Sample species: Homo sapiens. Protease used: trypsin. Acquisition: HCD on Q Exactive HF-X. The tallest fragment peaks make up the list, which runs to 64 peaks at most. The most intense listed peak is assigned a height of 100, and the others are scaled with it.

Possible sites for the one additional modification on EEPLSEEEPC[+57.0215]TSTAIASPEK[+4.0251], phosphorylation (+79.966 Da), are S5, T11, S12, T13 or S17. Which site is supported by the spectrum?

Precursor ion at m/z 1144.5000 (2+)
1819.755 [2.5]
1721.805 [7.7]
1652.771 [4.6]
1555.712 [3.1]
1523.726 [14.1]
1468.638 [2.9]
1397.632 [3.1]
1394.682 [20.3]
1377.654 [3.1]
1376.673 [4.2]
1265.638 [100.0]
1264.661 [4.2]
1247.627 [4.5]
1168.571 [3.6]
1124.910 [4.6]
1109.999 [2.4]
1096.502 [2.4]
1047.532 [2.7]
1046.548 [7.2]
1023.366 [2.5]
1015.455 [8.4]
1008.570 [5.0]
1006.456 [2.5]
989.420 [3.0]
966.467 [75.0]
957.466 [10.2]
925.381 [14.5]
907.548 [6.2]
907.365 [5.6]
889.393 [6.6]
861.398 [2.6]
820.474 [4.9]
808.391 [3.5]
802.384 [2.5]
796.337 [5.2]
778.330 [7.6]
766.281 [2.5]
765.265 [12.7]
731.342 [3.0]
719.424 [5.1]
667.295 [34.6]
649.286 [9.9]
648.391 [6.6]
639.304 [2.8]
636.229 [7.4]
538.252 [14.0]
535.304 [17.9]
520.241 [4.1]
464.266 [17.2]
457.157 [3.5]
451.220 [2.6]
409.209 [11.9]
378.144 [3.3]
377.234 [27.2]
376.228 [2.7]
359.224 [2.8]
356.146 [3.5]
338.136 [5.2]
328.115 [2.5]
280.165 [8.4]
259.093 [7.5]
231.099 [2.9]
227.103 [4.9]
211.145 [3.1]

S5 is the modified position, so the peptide reads EEPLS[+79.9663]EEEPC[+57.0215]TSTAIASPEK[+4.0251]. The site that agrees with y12 at 1265.638, y13 at 1394.682 and y14 at 1523.726 is S5 and not T11. Ion evidence (y12 at 1265.638, y13 at 1394.682 and y14 at 1523.726) fits S5, not S12. Ion evidence (y12 at 1265.638, y13 at 1394.682 and y14 at 1523.726) fits S5, not T13.

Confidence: 0.99
Assigned peaks: y3 at 377.23; y4 at 464.27; y5 at 535.30; y6 at 648.39; y7 at 719.42; y8 at 820.47; y12 at 1265.64; y13 at 1394.68; y14 at 1523.73; y15 at 1652.77; y16 at 1819.76; y18^2 at 1015.46; b2 at 259.09; b3 at 356.15; b5 at 636.23; b6 at 765.27; b8 at 1023.37; y3-18 at 359.22; y12-18 at 1247.63; y13-18 at 1376.67; y13-17 at 1377.65; y16-98^2 at 861.40; y18-98^2 at 966.47; y18-18^2 at 1006.46; b3-18 at 338.14; b4-18 at 451.22; b5-98 at 538.25; b6-98 at 667.30; b7-98 at 796.34; b8-98 at 925.38; a2 at 231.10; internal PL at 211.15; internal EP at 227.10; internal PLS[+79.9663] at 378.14